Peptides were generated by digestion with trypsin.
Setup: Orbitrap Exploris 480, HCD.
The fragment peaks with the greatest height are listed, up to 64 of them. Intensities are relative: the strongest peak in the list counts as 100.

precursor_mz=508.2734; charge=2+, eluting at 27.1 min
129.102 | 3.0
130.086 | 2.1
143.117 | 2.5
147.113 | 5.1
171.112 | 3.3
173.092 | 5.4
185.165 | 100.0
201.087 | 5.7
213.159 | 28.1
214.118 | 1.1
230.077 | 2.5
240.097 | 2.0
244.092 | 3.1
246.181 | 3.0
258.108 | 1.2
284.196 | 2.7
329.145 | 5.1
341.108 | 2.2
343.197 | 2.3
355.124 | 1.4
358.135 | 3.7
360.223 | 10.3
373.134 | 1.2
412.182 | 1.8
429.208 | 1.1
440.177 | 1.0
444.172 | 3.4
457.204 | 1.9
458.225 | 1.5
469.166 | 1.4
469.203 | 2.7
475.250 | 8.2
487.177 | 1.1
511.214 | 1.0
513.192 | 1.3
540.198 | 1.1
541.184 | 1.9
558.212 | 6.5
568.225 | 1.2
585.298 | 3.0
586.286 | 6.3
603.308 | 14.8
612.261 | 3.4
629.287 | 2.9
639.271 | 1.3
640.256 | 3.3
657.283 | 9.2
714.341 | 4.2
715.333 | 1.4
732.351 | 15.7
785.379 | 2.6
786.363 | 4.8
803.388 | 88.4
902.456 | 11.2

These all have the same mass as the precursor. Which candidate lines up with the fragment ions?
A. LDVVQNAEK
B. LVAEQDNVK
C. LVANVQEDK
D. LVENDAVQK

B, peptide LVAEQDNVK.

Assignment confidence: 0.99
Annotated peaks:
y_1	147.113
y_2	246.181
y_3	360.223
y_4	475.250
y_5	603.308
y_6	732.351
y_7	803.388
y_8	902.456
b_2	213.159
b_3	284.196
y_1-H2O	129.102
y_1-NH3	130.086
y_3-NH3	343.197
y_4-NH3	458.225
y_5-H2O	585.298
y_5-NH3	586.286
y_6-H2O	714.341
y_7-H2O	785.379
y_7-NH3	786.363
a_2	185.165
int(VA-CO)	143.117
int(VA)	171.112
int(AE-CO)	173.092
int(AE)	201.087
int(NV)	214.118
int(DN)	230.077
int(EQ-H2O)	240.097
int(QD)	244.092
int(EQ)	258.108
int(AEQ)	329.145
int(EQD-H2O)	355.124
int(QDN)	358.135
int(EQD)	373.134
int(AEQD)	444.172
int(QDNV)	457.204
int(EQDN)	487.177